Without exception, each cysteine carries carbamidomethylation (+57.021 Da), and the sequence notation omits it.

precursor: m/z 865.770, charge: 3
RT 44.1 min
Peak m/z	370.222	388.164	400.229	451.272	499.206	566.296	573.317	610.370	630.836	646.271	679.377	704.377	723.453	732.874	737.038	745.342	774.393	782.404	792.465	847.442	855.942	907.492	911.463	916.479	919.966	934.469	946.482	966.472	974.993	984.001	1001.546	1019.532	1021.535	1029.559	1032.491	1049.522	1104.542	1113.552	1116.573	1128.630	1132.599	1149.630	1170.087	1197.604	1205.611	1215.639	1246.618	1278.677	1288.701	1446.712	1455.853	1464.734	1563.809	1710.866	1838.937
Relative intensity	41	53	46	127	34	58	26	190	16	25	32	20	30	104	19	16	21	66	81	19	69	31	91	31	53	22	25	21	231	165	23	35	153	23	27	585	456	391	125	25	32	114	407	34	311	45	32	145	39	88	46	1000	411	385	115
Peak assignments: y3 = 451.272, y4 = 566.296, y5 = 679.377, y6 = 792.465, y7 = 907.492, y8 = 1021.535, y9 = 1149.630, y10 = 1278.677, y12 = 1464.734, y12 2+ = 732.874, y13 = 1563.809, y13 2+ = 782.404, y14 = 1710.866, y14 2+ = 855.942, y15 = 1838.937, y15 2+ = 919.966, y16 2+ = 984.001, y17 2+ = 1049.522, y18 2+ = 1113.552, y19 2+ = 1170.087, y20 2+ = 1205.611, b9 = 1032.491, y9-NH3 = 1132.599, y10-H2O 2+ = 630.836, y15-NH3 2+ = 911.463, y16-H2O 2+ = 974.993, y18-H2O 2+ = 1104.542, internal QMQ = 388.164
Sequence: NAALQMQQFVGEEKNDLLDYLR
ID confidence: secure, 99%
Mods: none; Molecular formula: C113H179N31O37S; Explained intensity: 84%; Cleavages seen: 17 of 21; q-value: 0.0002; Stretches of unproven order: N1-A2, G11-E12, Y20-R22
Further peaks fit a co-eluting peptide: WVDKIYELM[+15.9949]DAVDDYIPIPQR [z=3] - y3 = 400.229, y5 = 610.370, y6 = 723.453, b7 = 934.469, y8 = 1001.546, y9 = 1116.573, y10 = 1215.639

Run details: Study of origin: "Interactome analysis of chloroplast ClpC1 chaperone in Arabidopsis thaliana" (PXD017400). organism=Arabidopsis thaliana. Conditions of this sample: material: rosette leaf, StrepTactin affinity eluate. Proteolytic enzyme: trypsin. Spectrometer: Q Exactive.